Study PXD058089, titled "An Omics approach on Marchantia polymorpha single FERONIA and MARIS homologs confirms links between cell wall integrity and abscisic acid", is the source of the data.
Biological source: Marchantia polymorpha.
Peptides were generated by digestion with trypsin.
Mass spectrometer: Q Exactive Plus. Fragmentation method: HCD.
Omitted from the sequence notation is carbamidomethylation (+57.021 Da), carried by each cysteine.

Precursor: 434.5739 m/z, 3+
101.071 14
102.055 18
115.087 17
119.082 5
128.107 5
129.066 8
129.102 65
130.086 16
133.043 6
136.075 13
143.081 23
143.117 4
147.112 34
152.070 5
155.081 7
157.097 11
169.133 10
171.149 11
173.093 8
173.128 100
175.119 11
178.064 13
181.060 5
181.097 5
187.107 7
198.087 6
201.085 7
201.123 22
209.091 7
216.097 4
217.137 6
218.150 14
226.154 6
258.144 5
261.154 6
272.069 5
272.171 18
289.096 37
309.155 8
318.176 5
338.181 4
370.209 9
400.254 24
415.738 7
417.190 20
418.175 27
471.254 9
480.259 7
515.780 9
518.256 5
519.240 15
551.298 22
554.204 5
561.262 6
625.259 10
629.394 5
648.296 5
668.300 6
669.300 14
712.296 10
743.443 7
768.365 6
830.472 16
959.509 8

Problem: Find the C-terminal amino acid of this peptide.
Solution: Lysine [K].

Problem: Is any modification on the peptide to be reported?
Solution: No.

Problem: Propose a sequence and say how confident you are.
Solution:
* TVAAESNTKPGVK	0.99

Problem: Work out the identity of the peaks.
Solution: 147.112 -> y1, 400.254 -> y4, 629.394 -> y6, 743.443 -> y7, 830.472 -> y8, 415.738 -> y8++, 959.509 -> y9, 480.259 -> y9++, 515.780 -> y10++, 551.298 -> y11++, 201.123 -> b2, 129.102 -> y1-H2O, 130.086 -> y1-NH3, 471.254 -> y9-H2O++, 173.128 -> a2, 102.055 -> immonium E

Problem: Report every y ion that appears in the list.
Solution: y1, y4, y6, y7, y8, y9, y10 and y11.

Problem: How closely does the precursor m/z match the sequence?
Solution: That is an error of +0.9 ppm, since the calculated m/z is 434.5735.

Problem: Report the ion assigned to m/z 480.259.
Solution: You are looking at y9++ at m/z 480.259, which corresponds to the last 9 residues (ESNTKPGVK), charge 2+.

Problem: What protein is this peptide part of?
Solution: BSD domain-containing protein (AXG93_473s1240, A0A176W3N6), residues 551 to 563.